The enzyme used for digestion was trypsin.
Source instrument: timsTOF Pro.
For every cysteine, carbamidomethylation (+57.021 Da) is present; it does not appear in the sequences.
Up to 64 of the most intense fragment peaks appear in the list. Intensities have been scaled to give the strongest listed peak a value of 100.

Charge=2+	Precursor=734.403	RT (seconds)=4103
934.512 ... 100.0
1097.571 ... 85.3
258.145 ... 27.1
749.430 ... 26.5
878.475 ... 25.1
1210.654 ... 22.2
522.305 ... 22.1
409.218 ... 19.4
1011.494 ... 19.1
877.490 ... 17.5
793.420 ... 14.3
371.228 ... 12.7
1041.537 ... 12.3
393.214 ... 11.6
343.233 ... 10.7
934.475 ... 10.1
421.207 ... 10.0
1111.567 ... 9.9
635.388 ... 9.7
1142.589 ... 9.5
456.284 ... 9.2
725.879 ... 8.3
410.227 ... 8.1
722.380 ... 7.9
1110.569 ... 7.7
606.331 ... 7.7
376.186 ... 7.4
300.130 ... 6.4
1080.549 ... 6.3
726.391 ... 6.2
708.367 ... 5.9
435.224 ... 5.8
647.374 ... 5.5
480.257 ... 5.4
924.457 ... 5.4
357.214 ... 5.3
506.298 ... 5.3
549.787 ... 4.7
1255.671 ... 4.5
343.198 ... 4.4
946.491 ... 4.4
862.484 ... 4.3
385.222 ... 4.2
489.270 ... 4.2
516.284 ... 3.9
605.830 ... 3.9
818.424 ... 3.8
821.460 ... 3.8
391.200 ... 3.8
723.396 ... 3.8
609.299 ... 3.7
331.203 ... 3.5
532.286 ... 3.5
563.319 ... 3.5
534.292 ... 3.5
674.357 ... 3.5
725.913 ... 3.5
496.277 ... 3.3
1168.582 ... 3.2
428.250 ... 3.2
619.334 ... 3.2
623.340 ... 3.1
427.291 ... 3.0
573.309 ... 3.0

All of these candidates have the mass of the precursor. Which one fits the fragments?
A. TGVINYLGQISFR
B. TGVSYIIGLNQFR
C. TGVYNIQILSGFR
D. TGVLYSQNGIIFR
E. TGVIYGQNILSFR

It is E, TGVIYGQNILSFR. Totals of matched b and y ions: 9 for A, 3 for B, 4 for C, 7 for D and 13 for E.

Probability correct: 99%
What each peak is: 409.218 -> y3, 522.305 -> y4, 635.388 -> y5, 749.430 -> y6, 877.490 -> y7, 934.512 -> y8, 1097.571 -> y9, 1210.654 -> y10, 605.830 -> y10(2+), 258.145 -> b3, 371.228 -> b4, 534.292 -> b5, 946.491 -> b9, 1080.549 -> y9-NH3, 516.284 -> b5-H2O, 573.309 -> b6-H2O, 343.233 -> a4, 506.298 -> a5, 725.879 -> precursor-NH3(2+), 300.130 -> internal GQN, 428.250 -> internal NILS